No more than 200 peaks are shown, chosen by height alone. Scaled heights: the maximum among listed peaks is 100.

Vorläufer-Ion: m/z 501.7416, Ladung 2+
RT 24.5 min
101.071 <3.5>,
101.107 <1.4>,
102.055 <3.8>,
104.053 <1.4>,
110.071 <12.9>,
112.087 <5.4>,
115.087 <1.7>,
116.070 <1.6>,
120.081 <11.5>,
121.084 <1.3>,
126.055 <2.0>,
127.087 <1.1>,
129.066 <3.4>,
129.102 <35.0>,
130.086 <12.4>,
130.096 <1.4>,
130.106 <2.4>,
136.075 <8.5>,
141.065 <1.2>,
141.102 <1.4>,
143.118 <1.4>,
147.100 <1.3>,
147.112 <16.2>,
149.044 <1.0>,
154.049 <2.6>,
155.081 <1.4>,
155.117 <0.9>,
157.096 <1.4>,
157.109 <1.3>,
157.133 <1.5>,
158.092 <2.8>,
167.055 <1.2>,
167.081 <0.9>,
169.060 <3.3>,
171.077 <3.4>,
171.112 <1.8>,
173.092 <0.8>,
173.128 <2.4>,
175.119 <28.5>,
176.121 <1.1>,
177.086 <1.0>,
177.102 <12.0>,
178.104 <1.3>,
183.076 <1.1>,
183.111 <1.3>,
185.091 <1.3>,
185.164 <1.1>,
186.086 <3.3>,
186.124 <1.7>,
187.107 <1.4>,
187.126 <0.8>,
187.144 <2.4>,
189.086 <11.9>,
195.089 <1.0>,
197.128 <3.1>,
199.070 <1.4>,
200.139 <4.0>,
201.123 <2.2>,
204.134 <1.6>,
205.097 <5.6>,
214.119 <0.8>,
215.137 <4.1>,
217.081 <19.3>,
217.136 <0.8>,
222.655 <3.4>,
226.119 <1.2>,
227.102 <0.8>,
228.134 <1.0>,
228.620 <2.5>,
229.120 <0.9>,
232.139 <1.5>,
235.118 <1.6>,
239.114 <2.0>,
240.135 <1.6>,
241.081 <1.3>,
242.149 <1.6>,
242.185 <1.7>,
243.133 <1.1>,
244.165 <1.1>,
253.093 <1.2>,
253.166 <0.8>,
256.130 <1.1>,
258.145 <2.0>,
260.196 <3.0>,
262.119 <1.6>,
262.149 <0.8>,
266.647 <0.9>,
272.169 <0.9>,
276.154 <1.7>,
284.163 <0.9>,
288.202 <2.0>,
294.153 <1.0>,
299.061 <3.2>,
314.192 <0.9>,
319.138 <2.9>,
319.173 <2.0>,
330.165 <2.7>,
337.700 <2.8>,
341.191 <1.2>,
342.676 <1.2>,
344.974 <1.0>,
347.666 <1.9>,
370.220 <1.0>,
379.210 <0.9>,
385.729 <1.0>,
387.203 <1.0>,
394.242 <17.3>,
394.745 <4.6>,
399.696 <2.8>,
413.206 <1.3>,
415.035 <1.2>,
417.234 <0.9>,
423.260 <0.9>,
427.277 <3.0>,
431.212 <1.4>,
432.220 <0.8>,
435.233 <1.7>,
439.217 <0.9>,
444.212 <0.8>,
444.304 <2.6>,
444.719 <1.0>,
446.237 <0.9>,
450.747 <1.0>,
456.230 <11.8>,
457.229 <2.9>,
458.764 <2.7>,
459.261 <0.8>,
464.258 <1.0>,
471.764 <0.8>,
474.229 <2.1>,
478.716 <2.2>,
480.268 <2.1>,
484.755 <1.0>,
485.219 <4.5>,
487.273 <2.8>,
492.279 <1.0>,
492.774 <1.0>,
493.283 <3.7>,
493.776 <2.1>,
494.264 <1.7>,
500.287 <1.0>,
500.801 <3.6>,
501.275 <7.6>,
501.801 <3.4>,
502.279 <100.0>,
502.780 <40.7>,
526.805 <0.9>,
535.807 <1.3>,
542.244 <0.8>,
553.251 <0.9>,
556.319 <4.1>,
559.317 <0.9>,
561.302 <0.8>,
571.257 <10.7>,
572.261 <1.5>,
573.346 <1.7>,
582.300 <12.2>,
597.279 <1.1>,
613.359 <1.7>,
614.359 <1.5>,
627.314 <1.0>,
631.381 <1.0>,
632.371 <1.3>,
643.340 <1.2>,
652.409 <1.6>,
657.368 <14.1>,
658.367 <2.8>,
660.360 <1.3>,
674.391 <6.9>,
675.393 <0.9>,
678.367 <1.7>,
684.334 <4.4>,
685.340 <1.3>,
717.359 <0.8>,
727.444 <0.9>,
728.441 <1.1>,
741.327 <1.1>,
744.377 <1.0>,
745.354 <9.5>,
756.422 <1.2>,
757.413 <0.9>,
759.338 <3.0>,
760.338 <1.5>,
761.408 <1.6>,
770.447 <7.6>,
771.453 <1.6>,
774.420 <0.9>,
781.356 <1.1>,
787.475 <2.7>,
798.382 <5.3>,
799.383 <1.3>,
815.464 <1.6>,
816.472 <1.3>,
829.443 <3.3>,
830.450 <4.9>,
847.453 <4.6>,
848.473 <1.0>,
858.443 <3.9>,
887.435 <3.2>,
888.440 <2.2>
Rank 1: GFNIDHSGR
Match probability: 99%
Modifications: none
Theoretical neutral mass: 1001.4679 Da
Share of listed intensity explained: 19%
Bond coverage: 7 of 8
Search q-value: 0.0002
Precursor neutral mass: 1001.469 Da
Order not fixed by the main ion series: G1-F2
Labelled peaks: 175.119 is y1+, 232.139 is y2+, 319.173 is y3+, 456.230 is y4+, 228.620 is y4++, 571.257 is y5+, 684.334 is y6+, 342.676 is y6++, 798.382 is y7+, 399.696 is y7++, 205.097 is b2+, 319.138 is b3+, 157.109 is y1-H2O+, 158.092 is y1-NH3+, 553.251 is y5-H2O+, 781.356 is y7-NH3+, 177.102 is a2+, 110.071 is immonium H, 112.087 is immonium R-NH3, 120.081 is immonium F, 121.084 is immonium F isotope, 176.121 is y1+ isotope, 178.104 is a2+ isotope, 229.120 is y4++ isotope, 572.261 is y5+ isotope, 685.340 is y6+ isotope, 799.383 is y7+ isotope
Apparently also in the isolation window: SEITELRR [z=2] - 217.081 is b2+, 330.165 is b3+, 431.212 is b4+, 444.304 is y3+, 573.346 is y4+, 674.391 is y5+, 787.475 is y6+, 829.443 is b7+

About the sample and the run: The proteins had been digested by trypsin. The mass spectrometer used for acquisition was Q Exactive HF.